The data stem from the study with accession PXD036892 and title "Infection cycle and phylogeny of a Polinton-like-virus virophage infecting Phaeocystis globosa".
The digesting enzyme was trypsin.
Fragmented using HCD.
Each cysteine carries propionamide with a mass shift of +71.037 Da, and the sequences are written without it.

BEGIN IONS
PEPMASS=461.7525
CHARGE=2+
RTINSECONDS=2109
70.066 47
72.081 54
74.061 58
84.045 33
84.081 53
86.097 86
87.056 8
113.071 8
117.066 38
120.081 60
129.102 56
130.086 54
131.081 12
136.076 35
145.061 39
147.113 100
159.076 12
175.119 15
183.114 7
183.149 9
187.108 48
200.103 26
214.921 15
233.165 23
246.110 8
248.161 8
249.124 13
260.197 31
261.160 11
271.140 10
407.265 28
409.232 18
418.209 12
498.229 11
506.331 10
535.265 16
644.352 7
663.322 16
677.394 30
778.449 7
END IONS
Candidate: SGTGNVFIK
Assignment confidence: 0.99
Modified residues: none | Elemental formula: C41H67N11O13 | Monoisotopic mass: 921.4920 Da | Precursor error: -1.7 ppm | Backbone bonds with an ion: 6 of 8
Assignments: y(1) at 147.113 | y(2) at 260.197 | y(3) at 407.265 | y(4) at 506.331 | y(6) at 677.394 | y(7) at 778.449 | b(2) at 145.061 | b(3) at 246.110 | b(7) at 663.322 | y(1)-18 at 129.102 | y(1)-17 at 130.086 | y(8)-18^2 at 409.232 | b(6)-18 at 498.229 | a(2) at 117.066 | internal-GT-28 at 131.081 | internal-GT at 159.076 | internal-FI-28 at 233.165 | internal-FI at 261.160 | internal-GNV at 271.140 | internal-GNVF at 418.209 | V immonium at 72.081 | T immonium at 74.061 | K-17 immonium at 84.081 | L/I immonium at 86.097 | N immonium at 87.056 | F immonium at 120.081